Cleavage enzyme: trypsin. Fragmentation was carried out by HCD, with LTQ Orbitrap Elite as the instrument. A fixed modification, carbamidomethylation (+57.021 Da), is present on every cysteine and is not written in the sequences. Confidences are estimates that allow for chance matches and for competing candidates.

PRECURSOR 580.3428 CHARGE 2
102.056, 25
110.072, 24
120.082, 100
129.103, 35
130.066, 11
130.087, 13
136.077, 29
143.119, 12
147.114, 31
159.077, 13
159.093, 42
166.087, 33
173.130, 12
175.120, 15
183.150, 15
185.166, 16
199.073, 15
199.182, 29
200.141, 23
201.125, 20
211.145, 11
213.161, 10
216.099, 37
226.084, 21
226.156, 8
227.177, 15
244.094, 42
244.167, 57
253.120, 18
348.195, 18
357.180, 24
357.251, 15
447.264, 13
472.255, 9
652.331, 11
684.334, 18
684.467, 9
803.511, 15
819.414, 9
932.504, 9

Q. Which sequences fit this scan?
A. NELSLFVLPK
Certainty: 0.99

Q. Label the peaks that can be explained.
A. 102.056 (E immonium) | 120.082 (F immonium) | 129.103 (y1-H2O) | 130.087 (y1-NH3) | 147.114 (y1) | 173.130 (LS-CO internal) | 183.150 (LP-CO internal) | 185.166 (VL-CO internal) | 201.125 (LS internal) | 211.145 (LP internal) | 213.161 (VL internal) | 216.099 (a2) | 226.084 (b2-H2O) | 226.156 (y2-H2O) | 244.094 (b2) | 244.167 (y2) | 348.195 (SLF internal) | 357.180 (b3) | 357.251 (y3) | 447.264 (SLFV internal) | 803.511 (y7)

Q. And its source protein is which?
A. Transmembrane protein 135 N-terminal domain-containing protein (CAALFM_C205820WA, A0A1D8PHH8), residues 418 to 427.